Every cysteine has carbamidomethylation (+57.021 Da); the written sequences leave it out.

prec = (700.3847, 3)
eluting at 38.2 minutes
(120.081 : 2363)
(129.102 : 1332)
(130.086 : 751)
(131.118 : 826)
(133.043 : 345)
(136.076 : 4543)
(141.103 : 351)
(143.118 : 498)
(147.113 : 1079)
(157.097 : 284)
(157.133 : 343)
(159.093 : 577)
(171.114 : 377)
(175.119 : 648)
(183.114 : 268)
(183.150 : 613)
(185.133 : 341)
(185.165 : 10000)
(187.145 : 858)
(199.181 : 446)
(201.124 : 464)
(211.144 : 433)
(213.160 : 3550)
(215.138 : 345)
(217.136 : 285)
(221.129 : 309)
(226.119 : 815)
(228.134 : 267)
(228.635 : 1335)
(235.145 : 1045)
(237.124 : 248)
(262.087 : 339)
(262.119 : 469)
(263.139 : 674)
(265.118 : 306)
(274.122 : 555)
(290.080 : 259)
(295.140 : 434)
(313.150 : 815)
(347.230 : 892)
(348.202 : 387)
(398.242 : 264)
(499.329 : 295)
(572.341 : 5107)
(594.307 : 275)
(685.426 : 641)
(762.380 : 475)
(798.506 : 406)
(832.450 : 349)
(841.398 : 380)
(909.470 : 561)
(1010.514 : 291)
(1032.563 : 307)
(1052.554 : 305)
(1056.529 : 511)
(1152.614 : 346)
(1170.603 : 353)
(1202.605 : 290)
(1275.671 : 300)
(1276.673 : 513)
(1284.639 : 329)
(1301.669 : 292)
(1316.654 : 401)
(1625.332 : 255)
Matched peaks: 129.102 y1-H2O | 130.086 y1-NH3 | 136.076 Imm-Y | 147.113 y1 | 183.114 internal SL-H2O | 183.150 internal PI-CO | 185.165 a2 | 201.124 internal SL | 211.144 internal PI | 213.160 b2 | 226.119 internal PQ | 235.145 internal VY-CO | 237.124 internal YT-CO | 263.139 internal VY | 265.118 internal YT | 295.140 internal PQS-H2O | 313.150 internal PQS | 347.230 y3 | 348.202 internal PIH | 572.341 y5 | 685.426 y6 | 798.506 y7 | 1170.603 b11 | 1275.671 y12
Proposed sequence: IVYTPIHGTGMMLIPQSLK (confidence 90%)
Mods: none; Formula: C96H159N23O25S2; Precursor error: +0.2 ppm; Explained intensity: 65%; Bond coverage: 8 of 18; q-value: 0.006; Observed mass: 2098.132 Da

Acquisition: Digestion protease: trypsin. Peptides were fragmented with HCD and the spectra were recorded on Q Exactive HF.